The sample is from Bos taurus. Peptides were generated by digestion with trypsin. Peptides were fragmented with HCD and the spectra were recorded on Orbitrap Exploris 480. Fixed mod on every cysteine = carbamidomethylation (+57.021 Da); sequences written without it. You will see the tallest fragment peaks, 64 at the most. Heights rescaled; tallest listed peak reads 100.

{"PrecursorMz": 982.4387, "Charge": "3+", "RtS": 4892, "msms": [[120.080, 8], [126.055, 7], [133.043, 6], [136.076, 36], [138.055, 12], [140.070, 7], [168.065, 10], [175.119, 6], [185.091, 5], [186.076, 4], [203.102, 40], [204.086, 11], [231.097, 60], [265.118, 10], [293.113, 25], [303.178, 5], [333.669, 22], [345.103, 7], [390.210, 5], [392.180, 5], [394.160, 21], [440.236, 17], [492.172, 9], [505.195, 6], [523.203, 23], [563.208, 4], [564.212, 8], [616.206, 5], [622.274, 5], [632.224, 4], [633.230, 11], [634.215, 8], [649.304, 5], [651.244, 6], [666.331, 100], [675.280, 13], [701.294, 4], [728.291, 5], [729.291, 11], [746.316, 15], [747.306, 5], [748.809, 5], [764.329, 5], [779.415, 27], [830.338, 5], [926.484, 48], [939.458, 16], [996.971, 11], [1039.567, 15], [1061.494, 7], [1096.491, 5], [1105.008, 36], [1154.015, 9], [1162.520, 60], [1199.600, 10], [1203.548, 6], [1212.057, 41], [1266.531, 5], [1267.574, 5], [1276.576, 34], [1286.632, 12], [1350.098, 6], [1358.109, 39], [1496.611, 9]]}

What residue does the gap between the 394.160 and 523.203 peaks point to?
The distance between the peaks is 129.043, which fits the residue mass of glutamate (E), 129.043.

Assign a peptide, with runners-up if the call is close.
- TEYEVDSEDRSGQYSCIFLPEHAGR (0.99)

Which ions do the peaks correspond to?
120.080 -> Imm-F, 133.043 -> Imm-C(cam), 136.076 -> Imm-Y, 175.119 -> y1, 203.102 -> a2, 231.097 -> b2, 265.118 -> internal EY-CO, 293.113 -> internal EY, 303.178 -> y3, 333.669 -> y6++, 390.210 -> y7++, 392.180 -> internal YEV, 394.160 -> b3, 440.236 -> y4, 505.195 -> b4-H2O, 523.203 -> b4, 622.274 -> b5, 649.304 -> y6-NH3, 666.331 -> y6, 748.809 -> b13++, 779.415 -> y7, 830.338 -> b14++, 926.484 -> y8, 939.458 -> y16++, 996.971 -> y17++, 1039.567 -> y9, 1061.494 -> y18++, 1096.491 -> y19-NH3++, 1105.008 -> y19++, 1154.015 -> y20-NH3++, 1162.520 -> y20++, 1199.600 -> y10, 1203.548 -> y21-NH3++, 1212.057 -> y21++, 1267.574 -> y22-H2O++, 1276.576 -> y22++, 1286.632 -> y11, 1358.109 -> y23++, 1496.611 -> b13